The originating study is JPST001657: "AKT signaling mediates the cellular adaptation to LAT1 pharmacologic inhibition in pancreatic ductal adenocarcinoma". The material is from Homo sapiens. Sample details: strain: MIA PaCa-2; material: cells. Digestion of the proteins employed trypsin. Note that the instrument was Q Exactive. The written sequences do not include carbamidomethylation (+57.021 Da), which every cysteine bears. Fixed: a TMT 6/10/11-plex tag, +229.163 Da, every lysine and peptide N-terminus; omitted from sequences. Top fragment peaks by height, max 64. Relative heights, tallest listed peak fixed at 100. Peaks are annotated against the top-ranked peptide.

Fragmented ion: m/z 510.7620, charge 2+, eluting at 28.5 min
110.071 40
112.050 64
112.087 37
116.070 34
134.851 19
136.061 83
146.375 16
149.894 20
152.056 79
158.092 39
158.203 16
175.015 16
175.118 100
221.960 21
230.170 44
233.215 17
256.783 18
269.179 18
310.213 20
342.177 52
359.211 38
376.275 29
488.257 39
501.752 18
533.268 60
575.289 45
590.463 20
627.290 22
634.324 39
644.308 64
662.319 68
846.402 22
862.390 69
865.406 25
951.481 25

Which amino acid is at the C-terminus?
Residue: arginine (R).

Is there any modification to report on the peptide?
No modification to report.

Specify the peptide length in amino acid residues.
Number of residues: 7.

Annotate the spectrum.
112.087 immonium R-NH3, 158.092 y1-NH3, 175.118 y1, 230.170 intact tag, 342.177 y3-NH3, 359.211 b1, 488.257 b2, 501.752 precursor-H2O 2+, 533.268 y5, 575.289 b3, 634.324 a4, 644.308 b4-H2O, 662.319 b4, 846.402 b6

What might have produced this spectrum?
1) EESSPSR (90%)

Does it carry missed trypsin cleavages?
Zero.

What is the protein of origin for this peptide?
Adenylyl cyclase-associated protein 2 (CAP2, P40123), residues 254 to 260.

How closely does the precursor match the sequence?
With a calculated m/z of 510.7616, the error comes to +0.8 ppm.